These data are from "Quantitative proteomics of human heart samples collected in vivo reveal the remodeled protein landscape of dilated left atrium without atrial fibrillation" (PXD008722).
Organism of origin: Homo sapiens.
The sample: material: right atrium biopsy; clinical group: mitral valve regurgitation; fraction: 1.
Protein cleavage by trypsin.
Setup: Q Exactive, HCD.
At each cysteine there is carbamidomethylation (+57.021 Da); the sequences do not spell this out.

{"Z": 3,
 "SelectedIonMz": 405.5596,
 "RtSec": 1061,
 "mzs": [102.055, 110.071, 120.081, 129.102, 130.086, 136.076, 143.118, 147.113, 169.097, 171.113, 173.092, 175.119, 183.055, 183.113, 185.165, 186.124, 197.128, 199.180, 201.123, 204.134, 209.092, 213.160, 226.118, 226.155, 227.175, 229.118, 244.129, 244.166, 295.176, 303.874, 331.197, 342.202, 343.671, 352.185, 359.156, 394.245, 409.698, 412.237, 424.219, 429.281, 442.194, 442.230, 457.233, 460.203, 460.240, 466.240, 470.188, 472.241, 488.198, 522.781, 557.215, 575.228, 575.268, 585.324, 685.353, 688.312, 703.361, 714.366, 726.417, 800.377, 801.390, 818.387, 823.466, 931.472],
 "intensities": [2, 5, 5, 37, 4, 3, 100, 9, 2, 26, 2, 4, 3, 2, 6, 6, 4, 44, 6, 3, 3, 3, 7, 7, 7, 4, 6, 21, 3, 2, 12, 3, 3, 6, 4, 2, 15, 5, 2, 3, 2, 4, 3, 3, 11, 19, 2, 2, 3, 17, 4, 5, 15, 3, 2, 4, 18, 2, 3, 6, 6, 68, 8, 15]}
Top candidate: AVLIDKDQ(deam)SPK (confident)
Modified residues: deamidation on Q8 | Chemical formula: C53H91N13O19 | Monoisotopic mass: 1213.6554 Da | Mass error: +1.3 ppm | Backbone bonds with an ion: 9 of 10 | Stretches of unproven order: A1-V2
What each peak is:
a2: 143.118
y7: 818.387
internal LI-CO: 199.180
y1-H2O: 129.102
b2: 171.113
y2: 244.166
y8^2: 466.240
y6: 703.361
y9^2: 522.781
y5: 575.268
y7^2: 409.698
y8: 931.472
y3: 331.197
y4: 460.240
y1: 147.113
y2-H2O: 226.155
internal LI: 227.175
y7-H2O: 800.377
internal ID-CO: 201.123
internal DK: 244.129
internal VL-CO: 185.165
y6^2: 352.185
y1-NH3: 130.086
y4-H2O: 442.230
internal ID: 229.118
internal DKD: 359.156
internal VL: 213.160
y6-NH3^2: 343.671
internal LID: 342.202
y8-H2O^2: 457.233
internal DKDQ(deam): 488.198
internal KDQ(deam)S: 460.203
internal IDKD: 472.241
y6-H2O: 685.353